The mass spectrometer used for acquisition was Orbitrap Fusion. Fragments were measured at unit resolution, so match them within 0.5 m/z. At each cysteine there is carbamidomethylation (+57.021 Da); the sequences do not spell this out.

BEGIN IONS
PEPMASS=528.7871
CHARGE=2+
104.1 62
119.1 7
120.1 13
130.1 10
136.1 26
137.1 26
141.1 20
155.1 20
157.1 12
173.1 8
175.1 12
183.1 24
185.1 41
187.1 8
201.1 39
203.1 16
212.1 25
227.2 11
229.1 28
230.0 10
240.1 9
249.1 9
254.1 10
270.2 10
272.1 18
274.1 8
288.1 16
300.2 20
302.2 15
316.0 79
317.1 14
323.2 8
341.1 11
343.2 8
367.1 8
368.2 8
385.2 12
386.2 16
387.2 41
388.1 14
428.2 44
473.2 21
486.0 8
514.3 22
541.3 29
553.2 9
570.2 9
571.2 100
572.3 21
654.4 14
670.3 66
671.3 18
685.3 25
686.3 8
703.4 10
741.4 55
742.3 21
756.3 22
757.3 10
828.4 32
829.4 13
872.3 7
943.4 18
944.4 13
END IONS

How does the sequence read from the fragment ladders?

At charge 2+, a precursor m/z of 528.7871 gives a neutral mass of 1055.560 Da.

For the y series, read from the C-terminus and start from water plus a proton (19.018):
y? 155.1: +136.1 = an unresolved gap
y? 212.1: +57.0 = G
y? 341.1: +129.0 = E
y? 428.2: +87.1 = S
y? 541.3: +113.1 = L/I
y? 654.4: +113.1 = L/I
y? 741.4: +87.0 = S
y? 828.4: +87.0 = S
y? 943.4: +115.0 = D
Intact peptide (MH+) less the final y ion: 113.2 = L/I

The b series goes from the N-terminus, and its starting value is a proton (1.007):
b2 229.1: +228.1 = perhaps D + L/I, or E + V, or M + P, or N + N (order unknown)
b3 316.0: +86.9 = S

That gives LDSSLLSEG[136.1 Da]; these steps do not settle the rest. Each L may be isoleucine.

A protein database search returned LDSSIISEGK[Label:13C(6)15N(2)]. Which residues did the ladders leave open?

- K[Label:13C(6)15N(2)]: calculated 136.109, observed 136.1
Calculated mass 1055.559 Da; observed 1055.560 Da.

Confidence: 99%
Fragment ions: 137.1 (y1-H2O) | 155.1 (y1) | 201.1 (a2) | 212.1 (y2) | 229.1 (b2) | 288.1 (a3) | 316.0 (b3) | 323.2 (y3-H2O) | 341.1 (y3) | 385.2 (b4-H2O) | 428.2 (y4) | 541.3 (y5) | 654.4 (y6) | 741.4 (y7) | 742.3 (y7+i) | 828.4 (y8) | 829.4 (y8+i) | 943.4 (y9) | 944.4 (y9+i)